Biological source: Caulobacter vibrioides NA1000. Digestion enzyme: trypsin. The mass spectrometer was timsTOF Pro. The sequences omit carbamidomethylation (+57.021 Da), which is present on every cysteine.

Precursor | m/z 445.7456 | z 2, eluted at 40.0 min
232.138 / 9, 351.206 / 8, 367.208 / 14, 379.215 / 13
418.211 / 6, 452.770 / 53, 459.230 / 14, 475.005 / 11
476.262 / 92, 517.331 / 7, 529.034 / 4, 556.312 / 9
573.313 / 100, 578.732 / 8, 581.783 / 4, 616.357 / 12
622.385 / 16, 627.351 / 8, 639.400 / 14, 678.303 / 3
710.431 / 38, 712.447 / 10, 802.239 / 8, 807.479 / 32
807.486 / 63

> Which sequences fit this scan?
GLFPPFGR
Certainty: 95%

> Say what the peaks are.
ion	m/z
y2	232.138
y3	379.215
y4-NH3	459.230
y4	476.262
y5	573.313

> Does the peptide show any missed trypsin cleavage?
There are none.